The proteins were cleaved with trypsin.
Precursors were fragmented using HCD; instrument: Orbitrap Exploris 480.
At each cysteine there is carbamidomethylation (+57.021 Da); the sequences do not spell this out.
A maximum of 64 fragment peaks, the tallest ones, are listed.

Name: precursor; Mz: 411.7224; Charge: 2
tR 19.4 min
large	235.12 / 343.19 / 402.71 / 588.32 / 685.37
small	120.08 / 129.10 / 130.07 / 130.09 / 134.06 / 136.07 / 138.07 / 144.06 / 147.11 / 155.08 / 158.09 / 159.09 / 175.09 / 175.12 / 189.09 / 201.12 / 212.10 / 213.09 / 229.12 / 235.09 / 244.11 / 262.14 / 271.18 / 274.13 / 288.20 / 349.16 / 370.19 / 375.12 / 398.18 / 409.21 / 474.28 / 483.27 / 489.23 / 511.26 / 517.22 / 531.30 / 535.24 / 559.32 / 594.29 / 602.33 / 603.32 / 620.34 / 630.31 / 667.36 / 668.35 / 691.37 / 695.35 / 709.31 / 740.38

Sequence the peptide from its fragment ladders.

The neutral mass calculated from the precursor m/z 411.7224 and charge 2+ is 821.430 Da.

Stepping through the y ions from the C-terminus, beginning from water plus a proton (19.018):
y1 175.12: +156.10 = R
y2 288.20: +113.08 = L/I
y3 474.28: +186.08 = W
y4 531.30: +57.02 = G
y5 588.32: +57.02 = G
y6 685.37: +97.05 = P
Delta (MH+ - last y): 137.07 = H

The b series is read from the N-terminus and starts from a proton (1.007):
b2 235.12: +234.11 = a mass that would fit A + Y, or F + S, or H + P
b? 349.16: +114.04 = possibly N, or G + G
b? 535.24: +186.08 = W
The last b ion falls 269.19 short of MH+ minus water, which corresponds to a mass that would fit L/I + R

The peptide matched here is HPGGWLR; its mass is calculated as 821.430 Da. The mass differences alone cannot distinguish L from I.

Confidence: 99%
Explained peaks:
m/z 155.08: internal PG
m/z 158.09: y1-NH3
m/z 159.09: immonium W
m/z 175.12: y1
m/z 212.10: internal PGG
m/z 235.12: b2
m/z 244.11: internal GW
m/z 271.18: y2-NH3
m/z 274.13: b3-H2O
m/z 288.20: y2
m/z 343.19: y6^2+
m/z 349.16: b4
m/z 398.18: internal PGGW
m/z 402.71: p-H2O^2+
m/z 474.28: y3
m/z 517.22: b5-H2O
m/z 531.30: y4
m/z 535.24: b5
m/z 588.32: y5
m/z 630.31: b6-H2O
m/z 668.35: y6-NH3
m/z 685.37: y6